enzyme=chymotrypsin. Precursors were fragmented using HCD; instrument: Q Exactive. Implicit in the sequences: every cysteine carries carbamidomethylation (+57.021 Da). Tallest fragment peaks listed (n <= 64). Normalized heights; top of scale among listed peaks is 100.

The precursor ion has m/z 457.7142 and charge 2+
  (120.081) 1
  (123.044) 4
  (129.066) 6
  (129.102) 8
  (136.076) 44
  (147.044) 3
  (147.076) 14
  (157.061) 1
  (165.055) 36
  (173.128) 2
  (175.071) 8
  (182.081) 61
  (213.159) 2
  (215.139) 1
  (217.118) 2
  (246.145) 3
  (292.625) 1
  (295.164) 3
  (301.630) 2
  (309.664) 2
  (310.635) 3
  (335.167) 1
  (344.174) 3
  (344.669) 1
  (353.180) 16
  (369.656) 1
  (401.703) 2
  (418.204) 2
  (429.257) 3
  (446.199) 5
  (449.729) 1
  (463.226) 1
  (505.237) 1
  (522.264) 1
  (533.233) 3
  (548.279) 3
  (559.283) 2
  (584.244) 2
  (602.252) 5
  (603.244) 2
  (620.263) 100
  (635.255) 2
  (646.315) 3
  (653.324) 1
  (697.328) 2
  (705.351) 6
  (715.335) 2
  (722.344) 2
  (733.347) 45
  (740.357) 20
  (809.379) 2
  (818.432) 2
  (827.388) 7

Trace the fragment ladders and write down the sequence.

Precursor record: m/z 457.7142 | charge 2+ | neutral mass 913.414 Da.

y series | from C-terminus | start H2O + H+ (19.018):
y1 182.081: +163.063 = Y
y2 295.164: +113.083 = L/I
y? 653.324: +358.160 = a gap, not read here
y? 740.357: +87.033 = S
y? 827.388: +87.031 = S
Last y ion to MH+: 87.03 = S

b series (read from the N-terminus; start 1.007, a proton):
b2 175.071: +174.064 = tentatively S + S
b4 418.204: +243.133 = possibly D + K, or R + S
b5 505.237: +87.033 = S
b6 620.263: +115.026 = D
b7 733.347: +113.084 = L/I
Remaining mass between the last b ion and MH+ - H2O: 163.06 = Y

b 418.204 plus y 653.324 differs from the neutral mass plus two protons by 156.10 = R

With a calculated mass of 913.414 Da, SSSRSDLY is the matched peptide. These steps cannot tell L from I.

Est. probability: 99%
Matched peaks: Y immonium at 136.076, a2 at 147.076, b2-H2O at 157.061, b2 at 175.071, y1 at 182.081, y2 at 295.164, b6-H2O(2+) at 301.630, b6(2+) at 310.635, b4 at 418.204, internal SRSD at 446.199, b5 at 505.237, b6-H2O at 602.252, b6 at 620.263, y5 at 653.324, a7 at 705.351, b7-H2O at 715.335, y6-H2O at 722.344, b7 at 733.347, y6 at 740.357, y7-H2O at 809.379, y7 at 827.388